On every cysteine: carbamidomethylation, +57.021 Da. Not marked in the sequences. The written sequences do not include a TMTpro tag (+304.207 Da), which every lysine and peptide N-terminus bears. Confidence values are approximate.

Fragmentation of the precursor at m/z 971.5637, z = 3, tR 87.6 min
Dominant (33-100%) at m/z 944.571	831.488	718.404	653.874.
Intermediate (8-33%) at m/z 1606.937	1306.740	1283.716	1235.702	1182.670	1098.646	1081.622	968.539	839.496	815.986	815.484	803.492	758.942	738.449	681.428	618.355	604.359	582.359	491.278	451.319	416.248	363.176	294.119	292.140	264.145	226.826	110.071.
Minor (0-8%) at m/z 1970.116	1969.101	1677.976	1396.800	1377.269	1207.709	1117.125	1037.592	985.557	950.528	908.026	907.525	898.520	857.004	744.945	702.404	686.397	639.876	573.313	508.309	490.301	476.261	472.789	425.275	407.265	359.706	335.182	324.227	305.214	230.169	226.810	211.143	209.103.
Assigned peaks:
  451.32 y(1) +K
  582.36 y(2) +M
  681.43 y(3) +V
  738.45 y(4) +G
  839.50 y(5) +T
  968.54 y(6) +E
  1081.62 y(7) +L
  1182.67 y(8) +T
  1283.72 y(9) +T
  1396.80 y(10) +I
  1606.94 y(12) +PL
  1677.98 y(13) +A
  908.03 y(14)²⁺ +H
  1969.10 y(16) +PG
  491.28 b(2) +GE
  604.36 b(3) +L
  718.40 b(4) +N
  831.49 b(5) +I
  944.57 b(6) +L
  1098.65 b(8) +PG
  1235.70 b(9) +H
  618.36 b(9)²⁺
  1306.74 b(10) +A
  653.87 b(10)²⁺
  702.40 b(11)²⁺ +P
  758.94 b(12)²⁺ +L
  815.48 b(13)²⁺ +I
  1037.59 b(17)²⁺
  950.53 y(6)-H2O
  476.26 y(6)-NH3²⁺
  857.00 b(14)-H2O²⁺
  907.53 b(15)-H2O²⁺
  803.49 a(5)
  1207.71 a(9)
  209.10 internal HA
  211.14 internal LP
  292.14 internal PGH
  324.23 internal ILP
  363.18 internal PGHA
  425.28 internal PLIT
  573.31 internal PGHAPL
  110.07 imm. H
  305.21 intact tag
  815.99 b(13)²⁺ M+1
  1970.12 y(16) M+1
Match: GELNILPGHAPLITTLETGVMK (confidence 0.99)
Monoisotopic mass: 2911.6702 Da; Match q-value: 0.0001; Protein: ATP synthase epsilon chain (atpC, Q6MGM8); Location: 30-51; Organism: Bdellovibrio bacteriovorus; Measured neutral mass: 2911.669 Da; Order not fixed by the main ion series: G1-E2, P7-G8

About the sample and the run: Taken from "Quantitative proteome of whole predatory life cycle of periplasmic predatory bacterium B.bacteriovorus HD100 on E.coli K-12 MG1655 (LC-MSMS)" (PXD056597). Sample origin: Bdellovibrio bacteriovorus HD100. Sample details: strain: HD100 and K-12 MG1655; material: cell pellet; genotype: wild type; medium: Ca/HEPES buffer. Proteolytic enzyme: trypsin. Data were collected on Orbitrap Fusion Lumos.